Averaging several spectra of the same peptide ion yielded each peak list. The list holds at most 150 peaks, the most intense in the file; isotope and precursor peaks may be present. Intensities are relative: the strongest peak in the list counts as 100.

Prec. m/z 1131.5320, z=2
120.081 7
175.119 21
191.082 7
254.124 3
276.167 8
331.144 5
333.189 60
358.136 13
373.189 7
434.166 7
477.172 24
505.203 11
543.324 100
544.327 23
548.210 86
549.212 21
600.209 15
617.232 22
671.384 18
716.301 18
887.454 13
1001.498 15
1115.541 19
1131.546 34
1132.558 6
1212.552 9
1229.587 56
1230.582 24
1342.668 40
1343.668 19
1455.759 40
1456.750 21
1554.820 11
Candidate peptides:
  [Carbamyl]-FDGNAC[Carbamidomethyl]VLLNNNSEQPIGTR (very high, 99%)
Elemental formula: C93H148N30O34S | Theoretical neutral mass: 2261.0495 Da | Share of listed intensity explained: 90% | Bond coverage: 15 of 19 | Order not shown by the fragments: D2-N4, S13-E14, P16-I17
Fragment ions:
120.081 → Imm-F
175.119 → y(1)
191.082 → b(1)
276.167 → y(2)
331.144 → AC[Carbamidomethyl]V internal
333.189 → y(3)
358.136 → DGNA internal
373.189 → C[Carbamidomethyl]VL internal
477.172 → b(4)
543.324 → y(5)
544.327 → y(5) isotope
548.210 → b(5)
549.212 → b(5) isotope
671.384 → y(6)
887.454 → y(8)
1001.498 → y(9)
1115.541 → y(10)
1131.546 → p++
1212.552 → y(11)-NH3
1229.587 → y(11)
1230.582 → y(11) isotope
1342.668 → y(12)
1343.668 → y(12) isotope
1455.759 → y(13)
1456.750 → y(13) isotope
1554.820 → y(14)

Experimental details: Derived from Escherichia coli. Peptide fragmentation: HCD.